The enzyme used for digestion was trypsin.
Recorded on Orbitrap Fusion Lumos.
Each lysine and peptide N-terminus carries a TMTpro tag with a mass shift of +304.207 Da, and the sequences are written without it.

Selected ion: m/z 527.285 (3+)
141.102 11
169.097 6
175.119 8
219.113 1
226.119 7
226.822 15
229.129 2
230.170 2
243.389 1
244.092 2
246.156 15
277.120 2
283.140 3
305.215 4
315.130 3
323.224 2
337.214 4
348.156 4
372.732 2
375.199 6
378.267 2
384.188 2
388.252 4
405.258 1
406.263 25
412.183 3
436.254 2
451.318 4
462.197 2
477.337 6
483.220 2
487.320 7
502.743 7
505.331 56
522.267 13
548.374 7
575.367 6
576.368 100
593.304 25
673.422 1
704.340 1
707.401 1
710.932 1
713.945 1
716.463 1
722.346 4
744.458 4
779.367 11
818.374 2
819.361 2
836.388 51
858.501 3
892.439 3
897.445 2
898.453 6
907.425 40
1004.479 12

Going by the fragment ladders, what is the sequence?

For the precursor at m/z 527.285 in charge state 3+, the neutral mass is 1578.833 Da.

y ions: C-terminus first, starting mass water plus a proton (19.018):
y1 175.119: +156.101 = R
y2 246.156: +71.037 = A
y3 375.199: +129.043 = E
y4 522.267: +147.068 = F
y5 593.304: +71.037 = A
y6 722.346: +129.042 = E
y7 779.367: +57.021 = G
y8 836.388: +57.021 = G
y9 907.425: +71.037 = A
y10 1004.479: +97.054 = P
Going from the last y ion to the whole peptide (MH+): 575.36 = residues left unassigned

b ladder, read from the N-terminal end, beginning with a proton (1.007):
b1 406.263: +405.256 = T with the terminal +304.21
b2 505.331: +99.068 = V
b3 576.368: +71.037 = A
b4 673.422: +97.054 = P
b5 744.458: +71.036 = A
b 858.501: +114.043 = a mass that would fit N, or G + G

Peptide: TVAPAGGEAFEAR | calculated mass: 1578.833 Da.

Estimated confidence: confident, 99%
Fragment matches: {"y1": 175.12, "y2": 246.16, "y3": 375.20, "y4": 522.27, "y5": 593.30, "y6": 722.35, "y7": 779.37, "y8": 836.39, "y9": 907.43, "y10": 1004.48, "y10^2": 502.74, "b1": 406.26, "b2": 505.33, "b3": 576.37, "b4": 673.42, "b5": 744.46, "b7": 858.50, "y2-NH3": 229.13, "y6-H2O": 704.34, "y8-H2O": 818.37, "y8-NH3": 819.36, "b2-H2O": 487.32, "a1": 378.27, "a2": 477.34, "a3": 548.37, "a5": 716.46, "internal AP-CO": 141.10, "internal AP": 169.10, "internal AF": 219.11, "internal PAG": 226.12, "internal GGE": 244.09, "internal FE": 277.12, "internal PAGG": 283.14, "internal AGGE": 315.13, "internal EAF": 348.16, "internal PAGGE": 412.18, "internal PAGGEA": 483.22, "tag ion": 305.22}